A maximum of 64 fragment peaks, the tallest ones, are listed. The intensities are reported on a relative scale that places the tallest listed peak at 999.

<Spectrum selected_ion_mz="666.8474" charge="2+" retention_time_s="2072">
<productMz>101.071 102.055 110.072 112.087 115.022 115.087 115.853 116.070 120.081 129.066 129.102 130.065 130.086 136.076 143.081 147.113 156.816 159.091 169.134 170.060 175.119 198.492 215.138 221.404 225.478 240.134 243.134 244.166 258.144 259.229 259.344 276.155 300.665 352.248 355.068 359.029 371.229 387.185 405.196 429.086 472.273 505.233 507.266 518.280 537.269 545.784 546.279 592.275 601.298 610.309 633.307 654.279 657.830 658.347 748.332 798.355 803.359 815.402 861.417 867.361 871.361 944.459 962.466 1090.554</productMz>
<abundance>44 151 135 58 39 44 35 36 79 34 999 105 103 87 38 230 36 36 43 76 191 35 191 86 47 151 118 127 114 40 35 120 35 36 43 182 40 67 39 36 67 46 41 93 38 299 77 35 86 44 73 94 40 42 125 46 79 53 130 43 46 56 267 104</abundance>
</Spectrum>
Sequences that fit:
#1 LEKTIDDLEEK, near certain
Calculated mass: 1331.6820 Da
Precursor mass error: -1.3 ppm
Share of listed intensity explained: 59%
Observed mass: 1331.680 Da
Order not shown by the fragments: none
Marked peaks: 102.055 [immonium E], 129.102 [y1-H2O], 130.086 [y1-NH3], 147.113 [y1], 215.138 [a2], 243.134 [b2], 258.144 [y2-H2O], 276.155 [y2], 371.229 [b3], 387.185 [y3-H2O], 405.196 [y3], 472.273 [b4], 518.280 [y4], 537.269 [y9-NH3++], 545.784 [y9++], 601.298 [y10-H2O++], 610.309 [y10++], 633.307 [y5], 748.332 [y6], 815.402 [b7], 861.417 [y7], 944.459 [y8-H2O], 962.466 [y8], 1090.554 [y9]

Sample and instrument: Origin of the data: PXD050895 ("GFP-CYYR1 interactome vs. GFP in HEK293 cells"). Taxon: Homo sapiens. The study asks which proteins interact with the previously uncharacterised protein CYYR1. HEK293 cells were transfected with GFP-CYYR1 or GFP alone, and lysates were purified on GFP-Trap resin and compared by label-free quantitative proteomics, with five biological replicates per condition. Sample details: strain: HEK293; material: cell lysate; extract: GFP-Trap affinity pull-down. Cleavage enzyme: trypsin. Instrument: Q Exactive HF-X, HCD.